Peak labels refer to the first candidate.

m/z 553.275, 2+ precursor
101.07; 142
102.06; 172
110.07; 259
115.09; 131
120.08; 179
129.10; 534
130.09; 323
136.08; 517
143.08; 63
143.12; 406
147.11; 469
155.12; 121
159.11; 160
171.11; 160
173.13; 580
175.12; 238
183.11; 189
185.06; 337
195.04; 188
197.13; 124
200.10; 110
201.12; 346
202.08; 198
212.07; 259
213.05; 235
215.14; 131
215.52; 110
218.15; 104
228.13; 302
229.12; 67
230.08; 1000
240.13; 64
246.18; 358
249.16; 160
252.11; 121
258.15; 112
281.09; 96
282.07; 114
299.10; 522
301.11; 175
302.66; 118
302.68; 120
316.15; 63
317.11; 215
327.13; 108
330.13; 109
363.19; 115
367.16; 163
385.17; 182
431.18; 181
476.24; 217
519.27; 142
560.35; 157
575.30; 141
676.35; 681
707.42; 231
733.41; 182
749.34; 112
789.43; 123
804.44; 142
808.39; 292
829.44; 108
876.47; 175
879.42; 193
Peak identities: 147.11 -> y1; 246.18 -> y2; 476.24 -> y4; 575.30 -> y5; 676.35 -> y6; 789.43 -> y7; 876.47 -> y8; 230.08 -> b2; 317.11 -> b3; 129.10 -> y1-H2O; 130.09 -> y1-NH3; 212.07 -> b2-H2O; 213.05 -> b2-NH3; 299.10 -> b3-H2O; 202.08 -> a2; 316.15 -> internal TVD; 330.13 -> internal VDD; 431.18 -> internal TVDD
Peptide matches:
1) DNSITVDDVK: 0.99
Modifications: none
Molecular formula: C45H76N12O20
Calculated mass: 1104.5299 Da
Intensity explained: 41%
Backbone bonds with an ion: 7 of 9
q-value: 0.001
Neutral mass: 1104.535 Da
Stretches of unproven order: D1-N2

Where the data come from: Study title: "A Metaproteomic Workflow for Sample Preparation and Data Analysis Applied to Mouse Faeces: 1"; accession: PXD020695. Methodological study of metaproteomics on mouse faeces, assessing sample preparation (with or without low speed centrifugation to remove debris) and data analysis strategies such as metagenome-derived versus single-organism databases and one- versus two-step searches. Metaproteome results are compared with metagenome taxonomy and function. Digestion protease: trypsin. Instrument and fragmentation method: Q Exactive HF, HCD.